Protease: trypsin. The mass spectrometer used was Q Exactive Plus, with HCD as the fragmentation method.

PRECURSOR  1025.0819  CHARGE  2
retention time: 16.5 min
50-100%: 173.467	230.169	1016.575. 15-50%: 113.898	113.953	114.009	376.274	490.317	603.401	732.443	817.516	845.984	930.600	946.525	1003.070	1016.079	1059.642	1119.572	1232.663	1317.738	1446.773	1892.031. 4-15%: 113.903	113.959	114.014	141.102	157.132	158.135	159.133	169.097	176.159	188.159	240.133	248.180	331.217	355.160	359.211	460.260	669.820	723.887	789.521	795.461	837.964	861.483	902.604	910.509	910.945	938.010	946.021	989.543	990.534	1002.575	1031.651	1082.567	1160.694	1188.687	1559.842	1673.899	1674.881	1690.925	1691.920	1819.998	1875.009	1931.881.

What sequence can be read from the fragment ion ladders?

For precursor m/z 1025.0819 and charge 2+: neutral mass 2048.149 Da.

y-ion series, C-terminus onward, starting at 19.018 (water plus a proton):
y1 376.274: +357.256 = K(+229.16)
y2 490.317: +114.043 = N
y3 603.401: +113.084 = L/I
y4 732.443: +129.042 = E
y5 861.483: +129.040 = E
y6 990.534: +129.051 = E
y7 1119.572: +129.038 = E
y8 1232.663: +113.091 = L/I
From the end of the y ladder to the whole peptide (MH+): 816.49 = a gap of unknown composition

b series, read from the N-terminus, beginning at a proton (1.007):
b1 359.211: +358.204 = E with the terminal +229.16
b2 460.260: +101.049 = T
b3 817.516: +357.256 = K(+229.16)
b4 930.600: +113.084 = L/I
b5 1059.642: +129.042 = E
b6 1188.687: +129.045 = E
b7 1317.738: +129.051 = E
b8 1446.773: +129.035 = E
b9 1559.842: +113.069 = L/I
b10 1673.899: +114.057 = N
Remainder from the last b ion to MH+ minus water: 357.25 = K(+229.16)

The peptide (+229.16)-ETK(+229.16)IEEEELNK(+229.16) is the match, with a theoretical mass of 2048.161 Da. The steps do not tell L from I, so the letters chosen there are not shown by the ladders.

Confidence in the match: 99%
Peaks accounted for: 230.17 is whole tag; 1016.58 is precursor-NH3++; 1016.08 is precursor-H2O++; 376.27 is y(1); 845.98 is y(10)++; 490.32 is y(2); 817.52 is b(3); 1446.77 is b(8); 603.40 is y(3); 1119.57 is y(7); 1059.64 is b(5); 930.60 is b(4); 732.44 is y(4); 1232.66 is y(8); 1317.74 is b(7); 990.53 is y(6); 359.21 is b(1); 861.48 is y(5); 1188.69 is b(6); 1559.84 is b(9); 902.60 is a(4); 1673.90 is b(10); 723.89 is b(8)++; 795.46 is y(9)++; 789.52 is a(3); 331.22 is a(1); 1160.69 is a(6); 460.26 is b(2); 1031.65 is a(5)